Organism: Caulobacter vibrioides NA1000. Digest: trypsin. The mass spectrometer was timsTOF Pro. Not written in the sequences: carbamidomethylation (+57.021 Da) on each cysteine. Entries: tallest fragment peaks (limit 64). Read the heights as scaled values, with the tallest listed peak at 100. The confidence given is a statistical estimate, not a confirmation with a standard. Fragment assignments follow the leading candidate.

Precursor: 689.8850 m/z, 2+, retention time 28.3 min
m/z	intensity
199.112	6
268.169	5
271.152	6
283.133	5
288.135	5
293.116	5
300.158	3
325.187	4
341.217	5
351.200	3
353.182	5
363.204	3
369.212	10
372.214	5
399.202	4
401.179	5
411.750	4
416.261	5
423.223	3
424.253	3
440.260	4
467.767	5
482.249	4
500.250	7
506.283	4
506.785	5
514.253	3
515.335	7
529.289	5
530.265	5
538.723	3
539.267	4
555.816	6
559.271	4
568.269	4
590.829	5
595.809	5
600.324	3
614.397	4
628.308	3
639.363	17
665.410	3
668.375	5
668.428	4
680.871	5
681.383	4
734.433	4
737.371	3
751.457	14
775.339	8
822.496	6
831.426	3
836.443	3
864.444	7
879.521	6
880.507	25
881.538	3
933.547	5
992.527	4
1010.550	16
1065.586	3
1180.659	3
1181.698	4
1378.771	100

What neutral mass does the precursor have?
1377.755 Da. Working: subtract the proton mass 1.00728 from the m/z, then multiply by 2.

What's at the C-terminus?
That is arginine (R).

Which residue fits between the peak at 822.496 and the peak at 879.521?
The gap amounts to 57.025; the matching residue is glycine (G) at residue mass 57.021.

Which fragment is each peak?
y4 at 416.261 | y5 +V at 515.335 | y6 +V at 614.397 | y7 +H at 751.457 | y8 +A at 822.496 | y8(2+) at 411.750 | y9 +G at 879.521 | y9(2+) at 440.260 | y10 +M at 1010.550 | y12 +AV at 1180.659 | y12(2+) at 590.829 | y13(2+) +P at 639.363 | b2 +TP at 199.112 | b4 +AV at 369.212 | b5 +M at 500.250 | b7 +GA at 628.308 | b9 +HV at 864.444 | b10(2+) +V at 482.249 | y7-NH3 at 734.433 | b4-H2O at 351.200 | b6-H2O at 539.267 | a4 at 341.217 | a9 at 836.443 | precursor-H2O(2+) at 680.871 | precursor-NH3(2+) at 681.383 | VMG internal at 288.135 | PAVM internal at 399.202

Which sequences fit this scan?
1) TPAVMGAHVVVAAR (99%)

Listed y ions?
y4, y5, y6, y7, y8, y9, y10, y12 and y13.